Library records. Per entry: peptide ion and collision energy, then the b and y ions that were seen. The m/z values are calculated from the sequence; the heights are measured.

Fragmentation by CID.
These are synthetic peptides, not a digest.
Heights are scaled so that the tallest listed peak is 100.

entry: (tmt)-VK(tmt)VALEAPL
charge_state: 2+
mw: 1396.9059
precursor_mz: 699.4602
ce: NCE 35
mass: [229.155, 300.192, 429.234, 485.347, 549.868, 585.387, 633.913, 686.497, 785.565, 856.602, 969.686, 1069.682, 1098.729, 1169.766]
height: [6, 1, 6, 7, 54, 100, 5, 1, 1, 2, 3, 1, 8, 21]
assignment: ["y2", "y3", "y4", "b5++", "b6++", "b7++", "b8++", "b2", "b3", "b4", "b5", "y8", "b6", "b7"]

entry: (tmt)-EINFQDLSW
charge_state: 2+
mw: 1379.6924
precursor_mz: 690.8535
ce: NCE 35
mass: [205.097, 292.129, 359.213, 405.213, 472.297, 520.240, 586.340, 648.299, 733.408, 795.367, 861.467, 909.410, 976.494, 1089.578, 1176.610]
height: [10, 46, 5, 7, 10, 12, 15, 22, 12, 5, 27, 5, 24, 100, 46]
assignment: ["y1", "y2", "b1", "y3", "b2", "y4", "b3", "y5", "b4", "y6", "b5", "y7", "b6", "b7", "b8"]

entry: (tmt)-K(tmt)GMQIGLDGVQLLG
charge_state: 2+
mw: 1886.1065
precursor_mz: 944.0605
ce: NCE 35
mass: [587.428, 593.873, 651.386, 679.897, 729.431, 775.490, 793.460, 814.467, 850.003, 871.488, 903.549, 906.544, 984.572, 1016.633, 1073.654, 1186.738, 1301.765, 1358.787, 1457.855]
height: [2, 5, 71, 14, 27, 2, 100, 1, 68, 1, 5, 75, 3, 7, 2, 4, 11, 1, 7]
assignment: ["b1", "b7++", "b8++", "b9++", "b10++", "b3", "b11++", "y8", "b12++", "y9", "b4", "b13++", "y10", "b5", "b6", "b7", "b8", "b9", "b10"]

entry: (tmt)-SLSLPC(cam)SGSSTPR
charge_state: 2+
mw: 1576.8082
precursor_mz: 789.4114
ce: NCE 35
mass: [272.172, 317.202, 373.219, 430.286, 460.251, 474.714, 517.318, 531.256, 547.283, 574.772, 604.305, 630.402, 631.314, 691.337, 727.455, 851.368, 887.486, 948.420, 974.518, 1031.539, 1061.504, 1118.571, 1148.536, 1205.603, 1261.620, 1306.651, 1403.704]
height: [8, 13, 2, 15, 2, 4, 50, 1, 2, 2, 5, 48, 14, 6, 4, 5, 6, 100, 3, 4, 16, 6, 28, 5, 14, 8, 5]
assignment: ["y2", "b1", "y3", "b2", "y4", "y9++", "b3", "y10++", "y5", "y11++", "y6", "b4", "y12++", "y7", "b5", "y8", "b6", "y9", "b7", "b8", "y10", "b9", "y11", "b10", "y12", "b11", "b12"]

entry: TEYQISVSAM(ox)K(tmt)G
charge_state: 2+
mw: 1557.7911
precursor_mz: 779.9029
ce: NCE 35
mass: [231.098, 394.161, 433.297, 462.755, 519.297, 522.219, 580.333, 583.326, 635.304, 651.370, 664.858, 722.336, 729.379, 738.402, 742.387, 821.404, 837.470, 908.436, 924.502, 979.473, 1037.586, 1126.509, 1165.645, 1328.708]
height: [2, 3, 14, 1, 2, 9, 25, 5, 29, 27, 32, 13, 10, 100, 50, 17, 19, 7, 73, 4, 18, 7, 2, 2]
assignment: ["b2", "b3", "y2", "y7++", "y8++", "b4", "y3", "y9++", "b5", "y4", "y10++", "b6", "y11++", "y5", "b11++", "b7", "y6", "b8", "y7", "b9", "y8", "b10", "y9", "y10"]

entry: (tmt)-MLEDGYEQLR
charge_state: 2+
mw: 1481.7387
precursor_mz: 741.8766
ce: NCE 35
mass: [361.211, 416.262, 474.295, 545.304, 603.337, 708.367, 718.364, 765.389, 775.386, 880.416, 938.449, 1009.458, 1067.492, 1122.543, 1195.550, 1308.634]
height: [13, 12, 9, 2, 17, 1, 96, 100, 9, 15, 12, 11, 19, 19, 12, 9]
assignment: ["b1", "y3", "b2", "y4", "b3", "y5", "b4", "y6", "b5", "y7", "b6", "y8", "b7", "y9", "b8", "b9"]

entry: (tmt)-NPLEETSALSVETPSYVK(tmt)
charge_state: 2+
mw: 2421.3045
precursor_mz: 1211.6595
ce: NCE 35
mass: [344.213, 376.276, 441.266, 475.344, 554.350, 638.407, 683.393, 711.906, 725.440, 805.946, 812.435, 822.492, 870.467, 913.483, 923.540, 934.988, 991.530, 1000.515, 1040.057, 1052.583, 1071.552, 1151.651, 1184.636, 1238.683, 1271.668, 1351.767, 1370.736, 1422.804, 1499.779, 1509.836, 1600.827, 1610.884, 1739.927, 1784.911, 1868.969, 1947.975, 1982.053]
height: [2, 17, 3, 14, 9, 12, 17, 1, 8, 5, 22, 100, 9, 16, 54, 1, 1, 15, 3, 61, 33, 39, 51, 68, 18, 36, 3, 21, 26, 17, 18, 20, 13, 1, 6, 2, 1]
assignment: ["b1", "y1", "b2", "y2", "b3", "y3", "b4", "y11++", "y4", "y13++", "b5", "y5", "y14++", "b6", "y6", "y15++", "y16++", "b7", "y17++", "y7", "b8", "y8", "b9", "y9", "b10", "y10", "b11", "y11", "b12", "y12", "b13", "y13", "y14", "b15", "y15", "b16", "y16"]

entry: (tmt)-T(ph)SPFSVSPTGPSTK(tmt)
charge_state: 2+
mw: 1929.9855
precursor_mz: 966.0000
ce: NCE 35
mass: [376.276, 411.184, 498.216, 661.408, 718.430, 742.337, 819.477, 916.530, 928.438, 1003.562, 1015.470, 1102.631, 1189.663, 1336.731, 1433.784, 1520.816]
height: [2, 2, 1, 3, 5, 1, 1, 100, 1, 13, 1, 2, 2, 1, 7, 9]
assignment: ["y1", "b1", "b2", "y4", "y5", "b4", "y6", "y7", "b6", "y8", "b7", "y9", "y10", "y11", "y12", "y13"]

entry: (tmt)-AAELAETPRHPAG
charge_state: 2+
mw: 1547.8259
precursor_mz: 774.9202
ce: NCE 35
mass: [244.129, 301.207, 372.244, 381.188, 501.287, 524.780, 537.289, 584.830, 589.302, 614.371, 624.820, 634.342, 653.359, 685.408, 701.886, 735.390, 737.404, 814.451, 864.432, 915.498, 935.469, 1012.551, 1048.553, 1168.652, 1177.596, 1248.633, 1305.711]
height: [5, 13, 13, 6, 48, 1, 3, 49, 2, 35, 3, 100, 35, 30, 33, 58, 40, 63, 18, 87, 32, 2, 34, 19, 13, 18, 11]
assignment: ["y3", "b1", "b2", "y4", "b3", "y10++", "y5", "b9++", "y11++", "b4", "y12++", "y6", "b10++", "b5", "b11++", "y7", "b12++", "b6", "y8", "b7", "y9", "b8", "y10", "b9", "y11", "y12", "b10"]

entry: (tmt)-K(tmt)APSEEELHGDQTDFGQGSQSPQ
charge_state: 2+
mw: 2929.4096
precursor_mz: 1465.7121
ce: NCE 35
mass: [546.252, 587.428, 603.273, 658.465, 731.332, 755.518, 788.353, 826.438, 842.550, 890.468, 915.898, 935.422, 940.991, 971.593, 998.505, 1050.449, 1072.039, 1088.457, 1100.635, 1136.983, 1151.496, 1164.579, 1172.502, 1193.090, 1229.678, 1236.606, 1279.555, 1300.635, 1342.762, 1344.151, 1392.677, 1451.603, 1479.821, 1536.842, 1588.662, 1651.869, 1701.746, 1779.928, 1880.975, 1959.832, 1996.002]
height: [2, 38, 4, 29, 3, 3, 10, 9, 6, 4, 3, 19, 3, 26, 26, 13, 22, 2, 23, 4, 6, 29, 3, 11, 52, 24, 11, 37, 54, 55, 11, 7, 38, 10, 26, 100, 15, 13, 4, 6, 63]
assignment: ["y5", "b1", "y6", "b2", "y7", "b3", "y8", "b11++", "b4", "b12++", "y17++", "y9", "b13++", "b5", "b14++", "y10", "b15++", "y20++", "b6", "y21++", "y11", "b17++", "y22++", "b18++", "b7", "b19++", "y12", "b20++", "b8", "b21++", "b22++", "y14", "b9", "b10", "y15", "b11", "y16", "b12", "b13", "y18", "b14"]

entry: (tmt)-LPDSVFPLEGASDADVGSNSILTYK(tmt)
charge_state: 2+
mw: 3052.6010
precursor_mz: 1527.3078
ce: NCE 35
mass: [539.339, 555.334, 640.387, 642.366, 741.434, 748.912, 753.471, 849.941, 866.555, 885.460, 888.503, 913.970, 953.587, 978.492, 985.556, 1067.630, 1083.560, 1098.640, 1154.662, 1211.683, 1227.682, 1284.704, 1307.658, 1310.752, 1355.741, 1356.184, 1425.779, 1442.773, 1496.816, 1557.800, 1611.843, 1628.837, 1698.875, 1743.864, 1769.912, 1826.933, 1842.932, 1899.954, 1955.976, 1986.986]
height: [8, 84, 32, 32, 38, 2, 39, 3, 7, 5, 100, 17, 29, 3, 7, 16, 10, 17, 5, 55, 51, 10, 2, 80, 1, 32, 25, 8, 77, 37, 10, 11, 19, 57, 1, 59, 12, 7, 6, 6]
assignment: ["y2", "b3", "y3", "b4", "b5", "y12++", "y4", "y14++", "y5", "y15++", "b6", "y16++", "y6", "y17++", "b7", "y7", "y19++", "b8", "y8", "y9", "b9", "b10", "y23++", "y10", "b11", "y24++", "y11", "b12", "y12", "b13", "y13", "b14", "y14", "b15", "y15", "y16", "b16", "b17", "y17", "b18"]

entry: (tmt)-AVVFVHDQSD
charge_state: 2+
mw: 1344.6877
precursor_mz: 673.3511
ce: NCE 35
mass: [301.207, 349.135, 400.276, 441.774, 464.162, 473.717, 499.344, 523.251, 563.316, 601.221, 606.832, 646.413, 700.290, 745.481, 847.358, 882.540, 946.427, 997.567, 1045.495]
height: [3, 1, 8, 15, 3, 2, 53, 1, 100, 33, 96, 52, 6, 72, 6, 25, 3, 15, 3]
assignment: ["b1", "y3", "b2", "b6++", "y4", "y8++", "b3", "y9++", "b8++", "y5", "b9++", "b4", "y6", "b5", "y7", "b6", "y8", "b7", "y9"]

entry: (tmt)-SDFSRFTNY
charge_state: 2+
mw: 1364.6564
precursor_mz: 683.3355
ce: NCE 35
mass: [296.124, 317.202, 394.190, 397.172, 411.719, 432.229, 467.725, 485.253, 525.238, 535.777, 544.240, 579.298, 592.799, 666.330, 700.341, 787.373, 822.431, 934.442, 1049.469, 1070.547]
height: [4, 12, 1, 2, 18, 100, 1, 8, 1, 17, 24, 61, 46, 21, 4, 8, 5, 86, 11, 2]
assignment: ["y2", "b1", "y6++", "y3", "b5++", "b2", "y7++", "b6++", "y8++", "b7++", "y4", "b3", "b8++", "b4", "y5", "y6", "b5", "y7", "y8", "b7"]